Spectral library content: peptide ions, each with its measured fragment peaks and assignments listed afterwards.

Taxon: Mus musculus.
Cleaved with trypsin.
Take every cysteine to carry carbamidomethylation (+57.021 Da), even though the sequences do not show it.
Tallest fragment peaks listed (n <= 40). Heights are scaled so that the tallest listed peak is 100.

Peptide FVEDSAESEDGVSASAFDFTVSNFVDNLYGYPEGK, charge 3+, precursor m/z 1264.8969
[120.081,12] immonium F
[129.102,5] y1-H2O
[136.075,3] immonium Y
[138.055,6]
[186.123,3] y2-H2O
[199.107,3] internal-PE-CO
[204.087,6]
[204.134,26] y2
[219.149,7] a2
[227.102,5] internal-PE
[247.144,6] b2
[263.102,3] internal-FD
[284.124,3] internal-PEG
[315.166,5] y3-H2O
[333.176,4] y3
[343.161,4] internal-DNL
[346.140,3]
[349.150,3] internal-SNF
[376.186,3] b3
[412.220,7] y4-H2O
[430.229,100] y4
[491.213,4] b4
[493.205,3]
[532.183,3]
[579.239,3]
[593.293,9] y5
[631.264,3]
[649.282,4] b6
[650.313,25] y6
[778.323,7] b7
[813.376,16] y7
[926.455,4] y8
[1040.505,5] y9
[1155.530,11] y10
[1166.452,4] b11
[1247.488,3]
[1254.603,8] y11
[1401.672,4] y12
[1515.716,4] y13
[1602.741,8] y14
ID confidence: 0.99

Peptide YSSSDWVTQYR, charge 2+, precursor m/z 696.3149
[110.072,7]
[120.081,7]
[129.102,15]
[130.087,11]
[136.076,100] immonium Y
[147.113,23]
[157.061,5] internal-SS-H2O
[159.091,14] immonium W
[173.129,8] internal-VT-CO
[175.071,5] internal-SS
[175.119,24] y1
[178.086,12]
[201.124,5] internal-VT
[223.108,44] a2
[233.092,18] b2-H2O
[251.102,20] b2
[260.197,11]
[272.089,8] internal-SSD-H2O
[283.111,6]
[290.097,5] internal-SSD
[311.106,8]
[316.152,5]
[320.124,12] b3-H2O
[338.181,12] y2
[411.191,5]
[426.132,11]
[466.241,10] y3
[539.217,5]
[550.262,5] y4-NH3
[567.289,58] y4
[647.333,7]
[666.357,49] y5
[813.443,6]
[852.436,54] y6
[967.462,25] y7
[976.504,5]
[1054.496,26] y8
[1141.527,48] y9
[1196.608,5]
[1228.559,28] y10
ID confidence: 0.99

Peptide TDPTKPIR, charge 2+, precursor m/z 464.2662
[101.071,9]
[102.055,16]
[110.071,32]
[120.080,9]
[127.087,9]
[129.066,12]
[129.102,77]
[130.086,15]
[136.076,18]
[147.113,18]
[155.081,19]
[158.092,12] y1-NH3
[171.076,19]
[173.092,17]
[175.119,57] y1
[189.087,16] a2
[199.108,10]
[207.113,10]
[217.081,13] b2
[246.154,10]
[291.165,9]
[331.208,14]
[356.229,100] y6++
[385.255,28] y3
[413.744,11] y7++
[447.201,10]
[455.209,12]
[513.351,17] y4
[531.248,10]
[572.315,14]
[595.766,27]
[597.290,9]
[614.401,24] y5
[660.286,12]
[694.340,10]
[711.450,46] y6
[772.358,9]
[773.359,10]
[829.373,20]
[830.380,31]
ID confidence: 0.99

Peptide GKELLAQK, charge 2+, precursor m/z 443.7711
[101.071,11] immonium Q
[102.055,8] immonium E
[110.071,26]
[129.102,100] y1-H2O
[130.086,15] y1-NH3
[141.102,9]
[147.113,24] y1
[169.097,11] b2-NH3
[173.128,18]
[175.119,30]
[183.076,7]
[186.123,26] b2
[200.103,13]
[201.123,17]
[211.108,7]
[229.117,14]
[240.133,7]
[257.159,7] y2-H2O
[258.144,12] y2-NH3
[259.139,9]
[261.155,17]
[269.107,6]
[275.170,11] y2
[313.186,5] internal-LAQ
[315.165,8] b3
[320.648,7]
[346.208,13] y3
[358.161,6]
[398.150,6]
[398.214,13]
[400.229,7]
[426.245,12]
[427.228,21]
[459.292,11] y4
[529.255,15]
[572.378,13] y5
[640.286,11]
[658.298,24]
[683.408,6] y6-H2O
[701.418,32] y6
ID confidence: 0.99